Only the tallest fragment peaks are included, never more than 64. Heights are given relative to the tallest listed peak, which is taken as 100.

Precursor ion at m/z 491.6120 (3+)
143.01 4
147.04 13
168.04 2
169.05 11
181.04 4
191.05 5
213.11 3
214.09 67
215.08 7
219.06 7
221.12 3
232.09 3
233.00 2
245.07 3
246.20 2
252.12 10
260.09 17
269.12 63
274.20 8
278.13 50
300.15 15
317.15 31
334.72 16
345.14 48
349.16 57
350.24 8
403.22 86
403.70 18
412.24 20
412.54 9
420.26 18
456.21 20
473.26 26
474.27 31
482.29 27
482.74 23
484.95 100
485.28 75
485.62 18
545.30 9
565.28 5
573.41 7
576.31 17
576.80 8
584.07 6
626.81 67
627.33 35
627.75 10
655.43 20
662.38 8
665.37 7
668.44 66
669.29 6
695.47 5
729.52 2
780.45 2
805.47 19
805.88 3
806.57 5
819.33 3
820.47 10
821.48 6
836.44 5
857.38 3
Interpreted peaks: 214.09 is b2; 278.13 is b5^2; 334.72 is b6^2; 345.14 is y3; 403.22 is y7^2; 456.21 is b4 or y4-H2O; 474.27 is y4; 485.62 is p-H2O^3; 545.30 is y5; 668.44 is b6; 669.29 is b6+i; 805.47 is y7
Candidate sequences:
1. GRIEVLPYAEVAR (prob. 0.99)
Cleavages seen: 6 of 12
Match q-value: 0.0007
Observed mass: 1471.814 Da

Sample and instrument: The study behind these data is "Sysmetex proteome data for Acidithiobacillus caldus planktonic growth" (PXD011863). Organism: Acidithiobacillus caldus. The sample: material: planktonic cells. Proteolysis: trypsin. Source instrument: LTQ Orbitrap Elite. Fragment m/z values are accurate only to about 0.5.